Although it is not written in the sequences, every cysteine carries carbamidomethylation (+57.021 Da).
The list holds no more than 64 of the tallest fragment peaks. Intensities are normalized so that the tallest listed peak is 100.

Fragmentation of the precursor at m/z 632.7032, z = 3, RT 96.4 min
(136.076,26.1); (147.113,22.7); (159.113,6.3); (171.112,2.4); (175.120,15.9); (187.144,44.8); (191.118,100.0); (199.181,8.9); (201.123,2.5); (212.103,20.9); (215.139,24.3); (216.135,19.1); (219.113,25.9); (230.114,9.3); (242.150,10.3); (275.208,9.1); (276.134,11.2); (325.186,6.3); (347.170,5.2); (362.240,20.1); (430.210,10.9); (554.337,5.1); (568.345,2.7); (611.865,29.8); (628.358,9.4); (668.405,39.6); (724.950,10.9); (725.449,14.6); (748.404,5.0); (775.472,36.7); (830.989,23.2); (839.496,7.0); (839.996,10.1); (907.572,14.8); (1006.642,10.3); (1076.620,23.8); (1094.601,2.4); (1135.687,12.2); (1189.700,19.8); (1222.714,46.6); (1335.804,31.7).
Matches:
1. AFQTILSEVYRIISKK: 99%
Mods: none
Calculated mass: 1895.0880 Da
Precursor error: -0.1 ppm
Backbone bonds with an ion: 11 of 15
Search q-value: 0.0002
Residues whose order the peaks leave open: A1-F2, Y10-I13
Peak identities: 136.076 Imm-Y, 147.113 y1, 187.144 int. TI-CO, 191.118 a2, 201.123 int. LS, 212.103 int. QT-H2O, 215.139 int. TI, 216.135 int. SK, 219.113 b2, 230.114 int. QT, 275.208 y2, 276.134 int. FQ, 347.170 b3, 362.240 y3, 430.210 b4-H2O, 568.345 y9²⁺, 611.865 y10²⁺, 668.405 y11²⁺, 724.950 y12²⁺, 725.449 y12²⁺ isotope, 775.472 y13²⁺, 830.989 y14-NH3²⁺, 839.496 y14²⁺, 839.996 y14²⁺ isotope, 907.572 y7, 1006.642 y8, 1135.687 y9, 1222.714 y10, 1335.804 y11

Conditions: Species sampled: Arabidopsis thaliana. Liquid-grown seedling roots treated with NAA; DTSSP crosslinking, microsome solubilisation in CHAPS, anti-GFP magnetic bead co-IP; short SDS-PAGE, in-gel trypsin digestion; C18 nanoLC 60 min gradient, Q Exactive HF, top-12 HCD. Sample details: strain: Col-0; material: roots; treatment: naphthyl acetic acid; dose: 5 µM; time: 3 days after treatment (17 days growth); medium: 0.3x Murashige and Skoog, 1% sucrose, liquid; extract: anti-GFP co-immunoprecipitation of crosslinked microsomes. Peptides were generated by digestion with trypsin.